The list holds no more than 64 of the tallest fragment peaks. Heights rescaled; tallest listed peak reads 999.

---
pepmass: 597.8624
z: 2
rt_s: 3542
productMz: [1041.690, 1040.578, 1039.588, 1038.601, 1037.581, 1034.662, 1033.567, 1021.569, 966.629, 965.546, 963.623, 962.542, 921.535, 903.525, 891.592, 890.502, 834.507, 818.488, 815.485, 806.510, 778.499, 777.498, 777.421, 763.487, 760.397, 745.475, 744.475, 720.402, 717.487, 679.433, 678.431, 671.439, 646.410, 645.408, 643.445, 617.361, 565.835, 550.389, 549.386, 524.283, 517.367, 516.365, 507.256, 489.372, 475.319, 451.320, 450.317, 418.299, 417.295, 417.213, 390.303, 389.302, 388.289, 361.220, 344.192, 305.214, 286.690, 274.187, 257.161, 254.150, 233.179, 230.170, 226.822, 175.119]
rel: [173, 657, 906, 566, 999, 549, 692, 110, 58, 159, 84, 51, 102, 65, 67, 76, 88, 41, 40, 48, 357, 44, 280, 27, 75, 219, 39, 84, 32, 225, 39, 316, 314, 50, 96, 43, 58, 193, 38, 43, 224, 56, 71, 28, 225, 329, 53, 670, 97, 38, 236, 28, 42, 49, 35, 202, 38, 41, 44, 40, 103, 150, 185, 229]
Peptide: [+304.2071]-LGPVYSVR - 99%
Modified residues: a TMTpro tag on the N-terminus; Formula: C49[13C]7H92N12[15N]2O14; Bond coverage: 6 of 7
Assigned peaks: 175.119 -> y1, 274.187 -> y2, 361.220 -> y3, 524.283 -> y4, 720.402 -> y6, 777.421 -> y7, 418.299 -> b1, 475.319 -> b2, 671.439 -> b4, 834.507 -> b5, 921.535 -> b6, 257.161 -> y2-NH3, 344.192 -> y3-NH3, 507.256 -> y4-NH3, 760.397 -> y7-NH3, 903.525 -> b6-H2O, 390.303 -> a1, 643.445 -> a4, 806.510 -> a5, 254.150 -> internal GPV, 417.213 -> internal GPVY, 305.214 -> tag ion

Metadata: The peptides result from digestion with trypsin. MS/MS acquired on Orbitrap Fusion Lumos.